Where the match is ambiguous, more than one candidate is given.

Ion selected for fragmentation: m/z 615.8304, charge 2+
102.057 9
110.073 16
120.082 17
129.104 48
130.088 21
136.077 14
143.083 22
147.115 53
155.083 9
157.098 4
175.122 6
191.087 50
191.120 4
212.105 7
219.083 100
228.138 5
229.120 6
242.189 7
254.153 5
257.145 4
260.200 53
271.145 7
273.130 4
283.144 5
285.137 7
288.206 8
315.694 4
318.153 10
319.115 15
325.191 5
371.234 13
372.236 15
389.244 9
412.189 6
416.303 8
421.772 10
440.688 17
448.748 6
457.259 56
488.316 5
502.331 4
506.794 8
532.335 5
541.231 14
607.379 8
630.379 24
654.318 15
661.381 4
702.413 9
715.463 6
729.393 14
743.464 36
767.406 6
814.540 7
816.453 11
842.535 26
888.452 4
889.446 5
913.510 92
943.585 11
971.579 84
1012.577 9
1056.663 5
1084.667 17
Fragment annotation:
102.057 → Imm-E
129.104 → y1-H2O
130.088 → y1-NH3
147.115 → y1
191.087 → a2
212.105 → internal-PN
219.083 → b2
242.189 → y2-H2O
260.200 → y2
283.144 → internal-PNA
318.153 → b3
412.189 → internal-PNAE
448.748 → y8-NH3++
457.259 → y8++
502.331 → y4
506.794 → y9++
541.231 → internal-PNAEE
654.318 → internal-PNAEEI
702.413 → y6
816.453 → y7
913.510 → y8
1012.577 → y9
Putative peptide: SMVPNAEEILK
Reliability: probable
Next best: none close
Modifications: none
Elemental formula: C53H91N13O18S
Calculated mass: 1229.6326 Da
Residues whose order the peaks leave open: S1-M2, A6-E7, E8-I9

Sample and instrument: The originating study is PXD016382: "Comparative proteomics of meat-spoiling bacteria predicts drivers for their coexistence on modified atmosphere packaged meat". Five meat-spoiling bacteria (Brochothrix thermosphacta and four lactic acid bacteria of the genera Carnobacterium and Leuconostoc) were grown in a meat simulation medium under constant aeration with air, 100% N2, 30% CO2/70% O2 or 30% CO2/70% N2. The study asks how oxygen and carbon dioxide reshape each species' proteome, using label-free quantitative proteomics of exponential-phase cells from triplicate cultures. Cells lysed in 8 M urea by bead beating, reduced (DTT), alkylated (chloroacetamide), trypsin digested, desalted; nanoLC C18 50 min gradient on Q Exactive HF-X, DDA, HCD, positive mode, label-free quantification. Recorded for this sample: material: bacterial cells; medium: meat simulation medium; time: exponential growth phase. For digestion, trypsin was used. Instrument: Q Exactive HF-X; fragmentation: HCD.